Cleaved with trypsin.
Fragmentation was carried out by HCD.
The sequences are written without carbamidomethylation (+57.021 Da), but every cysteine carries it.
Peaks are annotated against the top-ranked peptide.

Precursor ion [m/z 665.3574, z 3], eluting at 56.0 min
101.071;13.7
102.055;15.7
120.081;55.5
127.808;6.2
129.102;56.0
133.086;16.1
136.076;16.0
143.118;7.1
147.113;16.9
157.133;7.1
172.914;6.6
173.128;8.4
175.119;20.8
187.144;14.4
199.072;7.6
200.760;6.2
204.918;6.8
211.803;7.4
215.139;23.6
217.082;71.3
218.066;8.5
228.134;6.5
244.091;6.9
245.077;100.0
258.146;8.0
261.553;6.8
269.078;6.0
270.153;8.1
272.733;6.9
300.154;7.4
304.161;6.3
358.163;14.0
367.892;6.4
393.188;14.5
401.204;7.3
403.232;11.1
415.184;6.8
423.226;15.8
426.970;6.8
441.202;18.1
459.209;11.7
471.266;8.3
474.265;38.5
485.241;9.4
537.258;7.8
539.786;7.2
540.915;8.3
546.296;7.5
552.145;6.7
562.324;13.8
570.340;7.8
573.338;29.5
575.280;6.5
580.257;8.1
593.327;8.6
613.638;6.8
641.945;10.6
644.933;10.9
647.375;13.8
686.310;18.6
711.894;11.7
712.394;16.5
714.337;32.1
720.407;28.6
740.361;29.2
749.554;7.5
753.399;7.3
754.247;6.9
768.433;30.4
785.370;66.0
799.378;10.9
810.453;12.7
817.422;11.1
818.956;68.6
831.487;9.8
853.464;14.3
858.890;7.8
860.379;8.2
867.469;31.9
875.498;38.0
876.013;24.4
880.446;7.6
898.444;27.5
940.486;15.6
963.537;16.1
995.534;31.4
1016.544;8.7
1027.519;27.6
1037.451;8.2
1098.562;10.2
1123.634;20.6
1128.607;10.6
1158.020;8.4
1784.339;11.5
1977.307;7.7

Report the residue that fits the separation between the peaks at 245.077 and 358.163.
Between the peaks lies a gap of 113.086, matching leucine or isoleucine (L/I), for which the residue mass is 113.084.

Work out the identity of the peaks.
y1 175.12, y2 304.16, y3 403.23, y4 474.27, y5 573.34, y6 720.41, y7 867.47, y8 995.53, y9 1123.63, y9++ 562.32, y11++ 647.38, y12++ 711.89, y13++ 768.43, y14++ 818.96, y15++ 875.50, b2 245.08, b3 358.16, b4 459.21, y14-NH3++ 810.45, b4-H2O 441.20, a2 217.08, int. LT-CO 187.14, int. LT 215.14, int. LEG 300.15, int. TLEG 401.20, immonium Q 101.07, immonium E 102.06, immonium F 120.08, y12++ isotope 712.39

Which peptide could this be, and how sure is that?
* DELTLEGIKQFFVAVER 99%

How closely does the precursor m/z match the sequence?
Calculated m/z: 665.3580; error: -0.8 ppm.